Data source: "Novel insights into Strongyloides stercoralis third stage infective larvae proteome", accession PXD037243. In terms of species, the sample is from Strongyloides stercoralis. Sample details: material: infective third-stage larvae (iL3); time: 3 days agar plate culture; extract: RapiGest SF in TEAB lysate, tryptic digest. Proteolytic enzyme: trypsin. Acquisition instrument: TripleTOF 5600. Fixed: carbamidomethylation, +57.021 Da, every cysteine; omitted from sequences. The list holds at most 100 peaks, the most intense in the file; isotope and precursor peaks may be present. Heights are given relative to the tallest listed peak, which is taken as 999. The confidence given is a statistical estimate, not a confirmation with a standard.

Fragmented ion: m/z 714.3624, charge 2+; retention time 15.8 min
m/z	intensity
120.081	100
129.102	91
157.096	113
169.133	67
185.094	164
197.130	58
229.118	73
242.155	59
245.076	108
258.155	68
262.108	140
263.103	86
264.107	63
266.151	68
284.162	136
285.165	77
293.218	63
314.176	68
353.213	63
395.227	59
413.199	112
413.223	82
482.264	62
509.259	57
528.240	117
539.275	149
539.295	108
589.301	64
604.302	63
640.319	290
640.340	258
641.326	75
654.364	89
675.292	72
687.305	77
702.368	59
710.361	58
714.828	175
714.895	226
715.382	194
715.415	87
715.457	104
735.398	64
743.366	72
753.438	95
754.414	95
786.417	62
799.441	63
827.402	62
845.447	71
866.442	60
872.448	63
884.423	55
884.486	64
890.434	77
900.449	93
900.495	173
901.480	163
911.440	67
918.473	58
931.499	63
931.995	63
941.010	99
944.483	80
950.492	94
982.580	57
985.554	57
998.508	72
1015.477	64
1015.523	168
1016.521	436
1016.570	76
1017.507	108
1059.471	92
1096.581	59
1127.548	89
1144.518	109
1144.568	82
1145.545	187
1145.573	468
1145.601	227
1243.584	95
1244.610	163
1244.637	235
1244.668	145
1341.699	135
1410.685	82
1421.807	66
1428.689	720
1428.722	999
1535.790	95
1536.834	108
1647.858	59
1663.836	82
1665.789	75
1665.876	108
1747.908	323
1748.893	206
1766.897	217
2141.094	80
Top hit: SPVEDFLTGSTFK (confident)
Mods: none | Elemental formula: C65H98N14O22 | Error: +8.6 ppm | Share of listed intensity explained: 18% | Bond coverage: 9 of 12 | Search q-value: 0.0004 | From protein: 2-oxoglutarate dehydrogenase, mitochondrial (A0A0K0E926) | Protein's organism: Strongyloides stercoralis | Residues the ladder does not order: S1-P2, T11-K13
Marked peaks:
120.08,imm F
129.10,y_1-H2O
157.10,a_2
185.09,b_2
266.15,b_3-H2O
284.16,b_3
395.23,y_3
413.20,b_4
482.26,y_4
528.24,b_5
539.28,y_5
640.34,y_6
675.29,b_6
735.40,y_7-H2O
900.50,y_8
998.51,y_9-NH3
1015.48,b_10-H2O
1015.52,y_9
1127.55,y_10-NH3
1144.57,y_10